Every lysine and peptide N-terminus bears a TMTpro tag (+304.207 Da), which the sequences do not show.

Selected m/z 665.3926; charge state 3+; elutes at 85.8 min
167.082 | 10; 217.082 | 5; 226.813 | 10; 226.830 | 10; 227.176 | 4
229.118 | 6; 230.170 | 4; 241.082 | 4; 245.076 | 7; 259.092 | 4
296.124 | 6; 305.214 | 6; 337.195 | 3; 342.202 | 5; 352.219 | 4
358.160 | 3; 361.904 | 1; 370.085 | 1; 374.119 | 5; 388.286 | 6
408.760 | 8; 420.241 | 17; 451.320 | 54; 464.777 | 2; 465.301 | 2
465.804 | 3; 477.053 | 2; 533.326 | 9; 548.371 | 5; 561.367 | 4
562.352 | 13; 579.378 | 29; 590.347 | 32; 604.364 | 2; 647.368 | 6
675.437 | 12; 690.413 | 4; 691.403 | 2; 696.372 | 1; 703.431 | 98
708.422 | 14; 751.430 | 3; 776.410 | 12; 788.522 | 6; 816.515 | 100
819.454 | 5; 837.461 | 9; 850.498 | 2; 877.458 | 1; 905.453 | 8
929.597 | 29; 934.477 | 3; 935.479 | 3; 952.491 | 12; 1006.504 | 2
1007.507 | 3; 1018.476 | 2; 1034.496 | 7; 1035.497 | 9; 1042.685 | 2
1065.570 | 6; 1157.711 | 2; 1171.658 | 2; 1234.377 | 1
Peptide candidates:
  DLGLLIIDEEQK (high)
PTMs: only the fixed ones
Formula: C77[13C]14H154N16[15N]4O28
Theoretical neutral mass: 1993.1593 Da
Error: -1.6 ppm
Bonds covered: 11 of 11
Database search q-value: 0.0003
Source protein: Transcription-repair-coupling factor (mfd, Q6MGN1)
Observed mass: 1993.156 Da
Residues whose order the peaks leave open: none
Annotation: b5 (816.515), b4 (703.431), y1 (451.320), b3 (590.347), y2 (579.378), b6 (929.597), b1 (420.241), y3 (708.422), a3 (562.352), y5 (952.491), a4 (675.437), y4 (837.461), b2 (533.326), int(DE) (245.076), cleaved tag (305.214), y6 (1065.570), int(ID) (229.118), a5 (788.522), y4-18 (819.454), int(DE-28) (217.082), int(IID) (342.202), int(DEE) (374.119), int(EE-18) (241.082), y3-18 (690.413), int(EE) (259.092), y2-18 (561.367), int(LL) (227.176), int(IDE) (358.160), y5-18 isotope (935.479), y5-18 (934.477), b8 (1157.711), b7 (1042.685)

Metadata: The sample analysed here came from Bdellovibrio bacteriovorus HD100. Cleavage enzyme: trypsin. Source instrument: Orbitrap Fusion Lumos.